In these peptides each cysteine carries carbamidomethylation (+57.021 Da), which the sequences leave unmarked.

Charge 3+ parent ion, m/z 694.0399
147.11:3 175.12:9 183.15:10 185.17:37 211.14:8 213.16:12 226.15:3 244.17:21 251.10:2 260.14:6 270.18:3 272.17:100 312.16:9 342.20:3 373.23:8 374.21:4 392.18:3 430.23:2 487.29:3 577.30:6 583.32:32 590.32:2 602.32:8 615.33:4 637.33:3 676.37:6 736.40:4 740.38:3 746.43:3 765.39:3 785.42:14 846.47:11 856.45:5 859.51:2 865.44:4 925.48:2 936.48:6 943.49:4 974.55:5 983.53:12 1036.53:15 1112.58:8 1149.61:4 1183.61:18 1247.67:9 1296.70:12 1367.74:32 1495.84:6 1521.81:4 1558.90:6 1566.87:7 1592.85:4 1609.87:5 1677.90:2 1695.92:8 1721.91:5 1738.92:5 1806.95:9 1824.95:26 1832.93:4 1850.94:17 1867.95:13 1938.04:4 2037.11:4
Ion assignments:
y1 +K: 147.11
y2 +P: 244.17
y4 +GE: 430.23
y5 +F: 577.30
y6 +V: 676.37
y8 +GI: 846.47
y9 +H: 983.53
y10 +E: 1112.58
y11 +A: 1183.61
y12 +L: 1296.70
y13 +A: 1367.74
y15 +AK[Carbamyl]: 1609.87
y16 +E: 1738.92
y17 +E: 1867.95
b2 +VI: 213.16
b3 +E: 342.20
y2-H2O: 226.15
y14-NH3: 1521.81
y15-NH3: 1592.85
y17-NH3: 1850.94
y17-H2O++: 925.48
b12-H2O++: 637.33
a2: 185.17
int. GIV: 270.18
Likeliest peptide: VIEEAK[Carbamyl]ALAEHGIVFGEPK
Probability: 0.90
PTMs: carbamylation on K6
Calculated mass: 2079.1001 Da
Explained intensity: 39%
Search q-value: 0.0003
Measured neutral mass: 2079.098 Da
Order not shown by the fragments: V1-I2, A5-K6, G12-I13, G16-E17

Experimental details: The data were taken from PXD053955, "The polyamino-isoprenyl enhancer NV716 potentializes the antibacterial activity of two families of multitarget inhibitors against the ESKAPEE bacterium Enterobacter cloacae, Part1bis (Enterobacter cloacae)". Taxon: Enterobacter cloacae. The sample: strain: ATCC 23355; material: cell lysate; extract: streptavidin enrichment of click-labelled proteins. Protease for the digest: trypsin. The experiment used Q Exactive Plus as its mass spectrometer. Where isotope peaks gave a fragment's charge, it was converted to its singly charged m/z.